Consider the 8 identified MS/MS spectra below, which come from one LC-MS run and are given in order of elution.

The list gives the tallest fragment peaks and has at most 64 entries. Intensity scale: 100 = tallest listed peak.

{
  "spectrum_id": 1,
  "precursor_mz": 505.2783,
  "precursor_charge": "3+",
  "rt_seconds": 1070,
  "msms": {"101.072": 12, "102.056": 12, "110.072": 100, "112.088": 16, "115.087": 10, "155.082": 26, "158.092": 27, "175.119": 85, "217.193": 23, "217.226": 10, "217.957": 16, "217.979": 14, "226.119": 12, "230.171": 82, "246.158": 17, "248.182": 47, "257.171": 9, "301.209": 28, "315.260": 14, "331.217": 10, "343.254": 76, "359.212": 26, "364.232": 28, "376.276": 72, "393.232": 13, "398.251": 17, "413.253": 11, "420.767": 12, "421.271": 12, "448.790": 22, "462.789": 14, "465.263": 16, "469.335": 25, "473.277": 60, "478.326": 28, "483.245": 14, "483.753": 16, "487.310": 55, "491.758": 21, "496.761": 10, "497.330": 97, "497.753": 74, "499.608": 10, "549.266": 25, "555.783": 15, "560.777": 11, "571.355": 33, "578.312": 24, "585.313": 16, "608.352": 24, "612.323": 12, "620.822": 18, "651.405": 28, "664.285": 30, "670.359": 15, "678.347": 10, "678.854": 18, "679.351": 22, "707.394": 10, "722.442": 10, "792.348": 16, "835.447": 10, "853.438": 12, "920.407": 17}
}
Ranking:
- [TMT6plex]-EPESDRPSLVR, very strong, 99%
Mods: a TMT 6/10/11-plex tag on the N-terminus
Intensity explained: 25%
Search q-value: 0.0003
Protein: Eukaryotic translation initiation factor 4E nuclear import factor 1 (Eif4enif1, A0A8I6A9M0)
Taxon: Rattus norvegicus
Order not shown by the fragments: P2-E3, S4-D5, P7-L9
Explained peaks: 102.06 = immonium E | 112.09 = immonium R-NH3 | 158.09 = y1-NH3 | 175.12 = y1 | 230.17 = intact tag | 331.22 = a1 | 359.21 = b1 | 364.23 = y6++ | 465.26 = y8++ | 499.61 = precursor-NH3+++ | 571.36 = y5 | 578.31 = y10++ | 585.31 = b3 | 620.82 = b9++ | 670.36 = b10++

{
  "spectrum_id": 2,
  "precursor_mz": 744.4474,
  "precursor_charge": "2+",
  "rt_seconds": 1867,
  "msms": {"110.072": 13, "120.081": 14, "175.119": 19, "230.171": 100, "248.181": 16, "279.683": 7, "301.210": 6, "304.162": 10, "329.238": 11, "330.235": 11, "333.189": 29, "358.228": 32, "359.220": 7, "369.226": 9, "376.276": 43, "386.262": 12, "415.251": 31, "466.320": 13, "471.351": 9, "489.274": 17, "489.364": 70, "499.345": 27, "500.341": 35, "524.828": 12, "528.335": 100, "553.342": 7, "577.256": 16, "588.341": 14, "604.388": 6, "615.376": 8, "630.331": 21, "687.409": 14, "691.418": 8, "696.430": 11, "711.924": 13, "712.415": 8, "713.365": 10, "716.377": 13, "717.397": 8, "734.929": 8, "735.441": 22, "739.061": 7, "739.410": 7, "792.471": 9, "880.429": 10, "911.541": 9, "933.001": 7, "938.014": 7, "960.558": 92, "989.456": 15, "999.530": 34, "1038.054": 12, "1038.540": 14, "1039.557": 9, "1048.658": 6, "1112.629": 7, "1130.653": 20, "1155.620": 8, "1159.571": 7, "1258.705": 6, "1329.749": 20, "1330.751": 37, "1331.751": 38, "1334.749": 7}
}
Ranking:
- [TMT6plex]-QGLPATSDIK[TMT6plex], very strong, 99%
Mods: a TMT 6/10/11-plex tag on the N-terminus and a TMT 6/10/11-plex tag on K10
Intensity explained: 52%
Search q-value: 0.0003
Protein: Phospholipid-transporting ATPase (Atp8a1, A6JDA0)
Taxon: Rattus norvegicus
Order not shown by the fragments: P4-A5
Explained peaks: 230.17 = intact tag | 330.24 = a1 | 358.23 = b1 | 376.28 = y1 | 415.25 = b2 | 471.35 = y2-H2O | 489.36 = y2 | 500.34 = a3 | 528.34 = b3 | 604.39 = y3 | 691.42 = y4 | 696.43 = b5 | 735.44 = precursor-H2O++ | 792.47 = y5 | 960.56 = y7 | 999.53 = b8 | 1112.63 = b9 | 1130.65 = y9

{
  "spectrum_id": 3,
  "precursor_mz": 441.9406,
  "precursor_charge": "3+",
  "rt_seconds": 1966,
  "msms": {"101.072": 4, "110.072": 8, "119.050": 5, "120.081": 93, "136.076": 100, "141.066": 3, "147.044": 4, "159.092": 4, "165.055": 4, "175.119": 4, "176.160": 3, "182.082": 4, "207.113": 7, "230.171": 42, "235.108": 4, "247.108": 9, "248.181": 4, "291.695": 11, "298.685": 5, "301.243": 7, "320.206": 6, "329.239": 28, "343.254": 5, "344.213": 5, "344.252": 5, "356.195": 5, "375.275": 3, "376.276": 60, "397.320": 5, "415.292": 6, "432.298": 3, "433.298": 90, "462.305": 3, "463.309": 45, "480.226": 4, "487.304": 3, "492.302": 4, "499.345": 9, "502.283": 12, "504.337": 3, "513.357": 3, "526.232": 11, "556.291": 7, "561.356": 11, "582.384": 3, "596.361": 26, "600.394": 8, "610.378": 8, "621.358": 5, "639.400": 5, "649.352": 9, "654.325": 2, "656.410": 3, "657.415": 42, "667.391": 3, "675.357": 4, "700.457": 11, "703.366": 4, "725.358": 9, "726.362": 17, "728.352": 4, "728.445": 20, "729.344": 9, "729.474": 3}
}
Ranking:
- [TMT6plex]-VLGTGAYGK[TMT6plex], very strong, 99%
Mods: a TMT 6/10/11-plex tag on the N-terminus and a TMT 6/10/11-plex tag on K9
Intensity explained: 55%
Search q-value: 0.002
Order not shown by the fragments: L2-G3
Explained peaks: 136.08 = immonium Y | 207.11 = int(AY-CO) | 230.17 = intact tag | 235.11 = int(AY) | 298.69 = y3++ | 301.24 = a1 | 329.24 = b1 | 376.28 = y1 | 433.30 = y2 | 499.35 = b3 | 582.38 = b4-H2O | 596.36 = y3 | 600.39 = b4 | 639.40 = b5-H2O | 657.42 = b5 | 700.46 = a6 | 728.45 = b6

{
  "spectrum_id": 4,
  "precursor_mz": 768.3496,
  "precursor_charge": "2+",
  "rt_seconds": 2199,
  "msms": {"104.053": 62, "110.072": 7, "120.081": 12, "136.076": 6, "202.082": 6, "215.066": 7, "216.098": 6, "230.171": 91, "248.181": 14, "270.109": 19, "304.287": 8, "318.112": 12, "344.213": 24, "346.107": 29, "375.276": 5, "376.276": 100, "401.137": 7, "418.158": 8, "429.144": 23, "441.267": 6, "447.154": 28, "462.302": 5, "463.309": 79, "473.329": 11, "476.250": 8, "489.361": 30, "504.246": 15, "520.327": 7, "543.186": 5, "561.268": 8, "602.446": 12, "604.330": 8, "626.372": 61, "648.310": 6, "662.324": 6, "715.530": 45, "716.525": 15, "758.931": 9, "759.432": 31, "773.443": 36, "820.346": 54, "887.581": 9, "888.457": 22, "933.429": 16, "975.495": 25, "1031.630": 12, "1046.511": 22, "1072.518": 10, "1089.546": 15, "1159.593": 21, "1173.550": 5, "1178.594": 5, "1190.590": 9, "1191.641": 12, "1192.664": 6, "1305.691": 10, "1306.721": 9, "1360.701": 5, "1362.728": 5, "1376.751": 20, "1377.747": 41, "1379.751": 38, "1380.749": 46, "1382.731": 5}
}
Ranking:
- [Acetyl]-GDMTNSDFYSK[TMT6plex], very strong, 99%
Mods: acetylation on the N-terminus and a TMT 6/10/11-plex tag on K11
Intensity explained: 49%
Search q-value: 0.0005
Protein: Plasma membrane calcium-transporting ATPase 2 (Atp2b2, P11506)
Taxon: Rattus norvegicus
Order not shown by the fragments: G1-D2, S6-D7
Explained peaks: 104.05 = immonium M | 120.08 = immonium F | 136.08 = immonium Y | 202.08 = int(NS) | 215.07 = b2 | 216.10 = int(TN) | 230.17 = intact tag | 318.11 = a3 | 346.11 = b3 | 376.28 = y1 | 418.16 = int(TNSD) | 429.14 = b4-H2O | 447.15 = b4 | 463.31 = y2 | 543.19 = b5-H2O | 626.37 = y3 | 773.44 = y4 | 975.50 = y6 | 1072.52 = y7-NH3 | 1089.55 = y7 | 1190.59 = y8

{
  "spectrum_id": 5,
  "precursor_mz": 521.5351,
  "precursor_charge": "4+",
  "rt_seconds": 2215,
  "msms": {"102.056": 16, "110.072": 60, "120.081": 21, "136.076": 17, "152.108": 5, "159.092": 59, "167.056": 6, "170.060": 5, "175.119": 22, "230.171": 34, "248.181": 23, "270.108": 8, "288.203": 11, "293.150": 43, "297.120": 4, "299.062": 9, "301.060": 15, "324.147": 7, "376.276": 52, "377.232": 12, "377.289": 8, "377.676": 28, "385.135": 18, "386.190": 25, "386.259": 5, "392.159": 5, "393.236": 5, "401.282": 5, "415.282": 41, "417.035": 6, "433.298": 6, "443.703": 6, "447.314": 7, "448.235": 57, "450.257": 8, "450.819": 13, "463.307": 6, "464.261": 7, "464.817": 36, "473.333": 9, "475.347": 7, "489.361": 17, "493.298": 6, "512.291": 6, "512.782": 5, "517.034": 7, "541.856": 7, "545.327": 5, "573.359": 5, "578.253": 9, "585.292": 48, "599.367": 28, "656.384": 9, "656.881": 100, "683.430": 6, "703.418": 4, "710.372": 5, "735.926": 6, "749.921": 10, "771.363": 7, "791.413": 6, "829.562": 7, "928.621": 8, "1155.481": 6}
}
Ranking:
- [TMT6plex]-K[TMT6plex]IEVPGDDWHC[Carbamidomethyl]LR, very strong, 99%
Mods: a TMT 6/10/11-plex tag on the N-terminus, a TMT 6/10/11-plex tag on K1 and carbamidomethylation on C11
Intensity explained: 66%
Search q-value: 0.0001
Protein: FHF complex subunit HOOK-interacting protein 1B (Fhip1b, Q66H54)
Taxon: Rattus norvegicus
Order not shown by the fragments: K1-E3, P5-G6
Explained peaks: 102.06 = immonium E | 110.07 = immonium H | 159.09 = immonium W | 175.12 = y1 | 230.17 = intact tag | 270.11 = int(PGD) | 288.20 = y2 | 293.15 = y4++ | 324.15 = int(WH) | 377.68 = y5-NH3++ | 385.14 = int(PGDD) | 386.19 = y5++ | 415.28 = b3++ | 443.70 = y6++ | 448.24 = y3 | 464.82 = b4++ | 517.03 = precursor-H2O++++ | 541.86 = b6++ | 578.25 = y9++ | 585.29 = y4 | 599.37 = b7++ | 656.88 = b8++ | 749.92 = b9++ | 829.56 = b3 | 928.62 = b4

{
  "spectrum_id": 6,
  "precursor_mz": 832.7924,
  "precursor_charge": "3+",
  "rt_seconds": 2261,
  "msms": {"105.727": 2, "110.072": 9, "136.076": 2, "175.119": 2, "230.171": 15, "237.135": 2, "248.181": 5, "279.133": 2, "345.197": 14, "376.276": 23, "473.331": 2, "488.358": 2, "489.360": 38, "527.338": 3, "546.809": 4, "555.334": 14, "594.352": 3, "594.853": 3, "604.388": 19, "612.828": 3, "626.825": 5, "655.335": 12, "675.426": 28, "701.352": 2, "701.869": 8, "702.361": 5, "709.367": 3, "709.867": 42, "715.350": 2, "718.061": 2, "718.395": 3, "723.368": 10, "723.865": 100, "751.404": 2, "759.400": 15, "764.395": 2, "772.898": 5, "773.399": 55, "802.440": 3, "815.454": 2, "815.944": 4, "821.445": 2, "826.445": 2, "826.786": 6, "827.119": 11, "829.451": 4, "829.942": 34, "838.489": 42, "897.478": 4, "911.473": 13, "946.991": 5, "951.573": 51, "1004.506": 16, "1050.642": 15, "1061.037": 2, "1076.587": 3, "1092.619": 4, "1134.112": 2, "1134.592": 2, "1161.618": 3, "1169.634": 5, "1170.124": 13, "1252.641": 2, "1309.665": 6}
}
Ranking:
- [TMT6plex]-DK[TMT6plex]FNEC[Carbamidomethyl]GHVLYADIK[TMT6plex], very strong, 99%
Mods: a TMT 6/10/11-plex tag on the N-terminus, a TMT 6/10/11-plex tag on K2, carbamidomethylation on C6 and a TMT 6/10/11-plex tag on K15
Intensity explained: 76%
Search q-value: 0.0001
Order not shown by the fragments: K2-E5
Explained peaks: 110.07 = immonium H | 136.08 = immonium Y | 230.17 = intact tag | 237.14 = int(HV) | 345.20 = b1 | 376.28 = y1 | 489.36 = y2 | 546.81 = b5++ | 594.35 = y8++ | 594.85 = y8++ iso1 | 604.39 = y3 | 626.83 = b6++ | 655.34 = b7++ | 675.43 = y4 | 715.35 = b8-NH3++ | 718.06 = y14+++ | 718.40 = y14+++ iso1 | 723.87 = b8++ | 764.40 = b9-H2O++ | 773.40 = b9++ | 826.79 = precursor-H2O+++ | 827.12 = precursor-NH3+++ | 829.94 = b10++ | 838.49 = y5 | 911.47 = b11++ | 946.99 = b12++ | 951.57 = y6 | 1004.51 = b13++ | 1050.64 = y7 | 1076.59 = y14++ | 1092.62 = b5 | 1252.64 = b6 | 1309.67 = b7

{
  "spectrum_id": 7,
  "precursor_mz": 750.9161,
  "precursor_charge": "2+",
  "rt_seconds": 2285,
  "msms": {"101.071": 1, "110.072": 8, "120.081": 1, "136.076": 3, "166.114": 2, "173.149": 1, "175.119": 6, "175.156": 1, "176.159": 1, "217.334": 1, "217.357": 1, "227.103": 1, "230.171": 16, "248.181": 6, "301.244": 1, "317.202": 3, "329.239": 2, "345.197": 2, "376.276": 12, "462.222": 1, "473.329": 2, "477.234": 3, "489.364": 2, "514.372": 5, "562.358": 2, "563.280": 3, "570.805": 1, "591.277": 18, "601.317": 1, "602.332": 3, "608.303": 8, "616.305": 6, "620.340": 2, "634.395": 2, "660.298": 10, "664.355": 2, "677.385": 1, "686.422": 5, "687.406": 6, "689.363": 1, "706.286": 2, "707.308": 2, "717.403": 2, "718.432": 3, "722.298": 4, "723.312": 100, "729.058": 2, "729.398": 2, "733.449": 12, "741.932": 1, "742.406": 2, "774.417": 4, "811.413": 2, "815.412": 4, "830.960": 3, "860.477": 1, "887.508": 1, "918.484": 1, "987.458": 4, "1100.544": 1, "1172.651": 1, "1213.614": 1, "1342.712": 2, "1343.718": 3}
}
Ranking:
- [TMT6plex]-DQQVDGDLLLR, strong, 90%
Mods: a TMT 6/10/11-plex tag on the N-terminus
Intensity explained: 16%
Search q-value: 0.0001
Protein: NAD(+) hydrolase SARM1 (Sarm1, D3ZUM2)
Taxon: Rattus norvegicus
Order not shown by the fragments: V4-D5, G6-D7
Explained peaks: 101.07 = immonium Q | 175.12 = y1 | 230.17 = intact tag | 317.20 = a1 | 345.20 = b1 | 514.37 = y4 | 601.32 = b3 | 686.42 = y6 | 742.41 = precursor-NH3++ | 815.41 = b5 | 987.46 = b7 | 1100.54 = b8

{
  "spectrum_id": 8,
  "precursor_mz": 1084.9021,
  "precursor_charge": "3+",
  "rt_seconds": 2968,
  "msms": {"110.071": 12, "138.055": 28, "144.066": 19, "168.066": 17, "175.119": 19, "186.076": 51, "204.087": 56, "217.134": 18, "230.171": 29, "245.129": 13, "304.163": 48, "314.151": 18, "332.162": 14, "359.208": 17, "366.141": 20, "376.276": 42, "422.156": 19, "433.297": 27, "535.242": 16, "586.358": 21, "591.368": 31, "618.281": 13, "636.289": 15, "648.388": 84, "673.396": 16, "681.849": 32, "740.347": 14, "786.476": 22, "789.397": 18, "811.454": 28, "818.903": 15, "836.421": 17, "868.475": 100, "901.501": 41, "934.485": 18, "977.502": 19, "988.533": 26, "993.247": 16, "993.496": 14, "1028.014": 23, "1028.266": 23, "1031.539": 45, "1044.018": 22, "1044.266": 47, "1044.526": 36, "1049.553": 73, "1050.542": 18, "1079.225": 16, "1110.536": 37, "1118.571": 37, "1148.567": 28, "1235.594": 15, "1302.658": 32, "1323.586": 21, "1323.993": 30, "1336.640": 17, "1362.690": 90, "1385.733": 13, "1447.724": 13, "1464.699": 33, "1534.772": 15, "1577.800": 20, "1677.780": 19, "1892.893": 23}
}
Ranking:
- [TMT6plex]-MITPEGWLVEPVHSNC[Carbamidomethyl]DLDNINLK[TMT6plex], strong, 90%
Mods: a TMT 6/10/11-plex tag on the N-terminus, carbamidomethylation on C16 and a TMT 6/10/11-plex tag on K24
Intensity explained: 12%
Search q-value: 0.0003
Order not shown by the fragments: M1-W7, L8-E10, P11-V12, N15-L23
Explained peaks: 110.07 = immonium H | 230.17 = intact tag | 376.28 = y1 | 836.42 = y12++ | 934.49 = y14++ | 1044.53 = b7 | 1079.23 = precursor-NH3+++ | 1385.73 = b10 | 1447.72 = y10 | 1534.77 = y11

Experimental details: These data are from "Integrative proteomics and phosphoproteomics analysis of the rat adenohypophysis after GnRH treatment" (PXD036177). Sample from Rattus norvegicus. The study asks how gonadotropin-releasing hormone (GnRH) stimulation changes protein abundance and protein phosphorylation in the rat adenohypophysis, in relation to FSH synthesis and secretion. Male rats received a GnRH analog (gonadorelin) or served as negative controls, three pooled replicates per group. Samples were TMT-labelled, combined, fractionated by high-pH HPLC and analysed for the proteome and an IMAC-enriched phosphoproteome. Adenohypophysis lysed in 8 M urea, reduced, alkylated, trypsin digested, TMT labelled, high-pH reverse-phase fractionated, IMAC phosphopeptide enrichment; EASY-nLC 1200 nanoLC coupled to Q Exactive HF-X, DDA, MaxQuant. Sample conditions: material: adenohypophysis; multiplexed conditions: negative control and GnRH (gonadorelin) treated. Peptides were generated by digestion with trypsin. The fragmentation method was HCD.